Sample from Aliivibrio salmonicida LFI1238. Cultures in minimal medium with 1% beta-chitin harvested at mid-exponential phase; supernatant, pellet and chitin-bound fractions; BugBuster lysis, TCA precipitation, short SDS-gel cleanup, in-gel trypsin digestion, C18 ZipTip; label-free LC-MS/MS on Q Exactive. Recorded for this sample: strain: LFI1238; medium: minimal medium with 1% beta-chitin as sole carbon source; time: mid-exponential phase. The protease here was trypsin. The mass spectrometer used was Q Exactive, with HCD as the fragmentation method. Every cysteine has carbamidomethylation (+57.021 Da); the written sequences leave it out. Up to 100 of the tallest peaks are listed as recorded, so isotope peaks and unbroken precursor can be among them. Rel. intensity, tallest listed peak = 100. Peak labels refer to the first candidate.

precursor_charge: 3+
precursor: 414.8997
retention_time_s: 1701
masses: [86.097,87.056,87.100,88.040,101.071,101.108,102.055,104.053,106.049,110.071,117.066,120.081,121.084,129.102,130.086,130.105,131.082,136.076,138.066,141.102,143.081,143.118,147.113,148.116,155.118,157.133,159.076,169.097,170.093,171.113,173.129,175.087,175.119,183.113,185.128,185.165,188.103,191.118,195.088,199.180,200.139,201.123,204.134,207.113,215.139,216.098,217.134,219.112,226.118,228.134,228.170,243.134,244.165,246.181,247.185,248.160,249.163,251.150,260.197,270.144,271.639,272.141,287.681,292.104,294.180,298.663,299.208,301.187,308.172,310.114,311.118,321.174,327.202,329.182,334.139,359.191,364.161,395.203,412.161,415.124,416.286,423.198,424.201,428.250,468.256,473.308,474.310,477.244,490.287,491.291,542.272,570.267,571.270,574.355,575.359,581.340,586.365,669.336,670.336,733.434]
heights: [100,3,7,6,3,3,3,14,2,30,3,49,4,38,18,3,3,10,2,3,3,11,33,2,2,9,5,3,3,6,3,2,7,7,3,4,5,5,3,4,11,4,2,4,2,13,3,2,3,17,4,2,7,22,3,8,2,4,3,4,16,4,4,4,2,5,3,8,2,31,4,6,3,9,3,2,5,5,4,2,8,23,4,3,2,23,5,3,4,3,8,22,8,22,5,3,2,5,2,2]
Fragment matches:
147.113	y1 +K
246.181	y2 +V
473.308	y5 +GGI
574.355	y6 +T
287.681	y6^2+
310.114	b3 +N[Deamidated]GH
423.198	b4 +L
570.267	b5 +F
669.336	b6 +V
129.102	y1-H2O
130.086	y1-NH3
228.170	y2-H2O
292.104	b3-H2O
88.040	a1
395.203	a4
542.272	a5
131.082	internal-TG-CO
143.118	internal-GI-CO
159.076	internal-TG
171.113	internal-GI
173.129	internal-VT-CO
183.113	internal-VT-H2O
195.088	internal-GH
201.123	internal-VT
216.098	internal-TGG
228.134	internal-GGI
251.150	internal-HL
308.172	internal-GHL
327.202	internal-GGIV
329.182	internal-TGGI
86.097	Imm-L/I
101.108	Imm-K
110.071	Imm-H
120.081	Imm-F
87.100	Imm-L/I M+1
121.084	Imm-F M+1
130.105	y1-H2O M+1
148.116	y1 M+1
247.185	y2 M+1
311.118	b3 M+1
424.201	b4 M+1
474.310	y5 M+1
571.270	b5 M+1
575.359	y6 M+1
670.336	b6 M+1
Plausible peptides:
1. N[Deamidated]GHLFVTGGIVK, very high, 98%
Molecular formula: C57H91N15O16
Error: +0.4 ppm
Cleavages seen: 7 of 11
Protein match: Queuine tRNA-ribosyltransferase (tgt, B6EK65)
Residues: 274-285
Organism: Aliivibrio salmonicida
Measured neutral mass: 1241.677 Da